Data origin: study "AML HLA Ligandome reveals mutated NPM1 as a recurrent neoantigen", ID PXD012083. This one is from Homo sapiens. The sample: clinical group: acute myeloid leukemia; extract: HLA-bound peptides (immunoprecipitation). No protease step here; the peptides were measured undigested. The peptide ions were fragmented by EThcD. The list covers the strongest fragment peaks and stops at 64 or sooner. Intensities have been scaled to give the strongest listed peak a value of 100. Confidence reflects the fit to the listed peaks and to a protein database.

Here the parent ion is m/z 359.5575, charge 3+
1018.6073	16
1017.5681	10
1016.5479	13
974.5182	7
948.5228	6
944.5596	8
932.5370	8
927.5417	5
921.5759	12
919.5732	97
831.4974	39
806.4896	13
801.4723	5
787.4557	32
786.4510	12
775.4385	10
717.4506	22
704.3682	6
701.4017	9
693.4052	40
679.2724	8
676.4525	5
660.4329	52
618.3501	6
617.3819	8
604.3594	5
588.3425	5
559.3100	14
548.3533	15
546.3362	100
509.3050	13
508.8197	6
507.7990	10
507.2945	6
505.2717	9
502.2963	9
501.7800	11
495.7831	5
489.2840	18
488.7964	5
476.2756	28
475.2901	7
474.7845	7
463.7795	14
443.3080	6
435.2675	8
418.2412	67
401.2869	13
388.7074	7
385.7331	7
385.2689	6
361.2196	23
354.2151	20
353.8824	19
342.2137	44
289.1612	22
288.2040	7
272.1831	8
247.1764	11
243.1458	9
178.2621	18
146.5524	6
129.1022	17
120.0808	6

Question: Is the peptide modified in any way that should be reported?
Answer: No, there is none to report.

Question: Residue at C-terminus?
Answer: Arginine (R).

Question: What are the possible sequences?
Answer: KTNGKFLIR
Posterior probability: 99%
Could also be: none in contention

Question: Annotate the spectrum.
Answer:
120.0808,immonium F
247.1764,c2
272.1831,z2
288.2040,y2
353.8824,parent-NH3+++
354.2151,parent-NH3+++ iso1
361.2196,c3
385.2689,z3
401.2869,y3
418.2412,c4
474.7845,y8++
475.2901,y8++ iso1
546.3362,c5
548.3533,y4
660.4329,z5
676.4525,y5
693.4052,c6
717.4506,z6
806.4896,c7
831.4974,z7
919.5732,c8
932.5370,z8

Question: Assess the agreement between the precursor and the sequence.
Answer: Compared with the calculated m/z (359.5573), the error amounts to +0.4 ppm.

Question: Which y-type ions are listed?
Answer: y2, y3, y4, y5 and y8.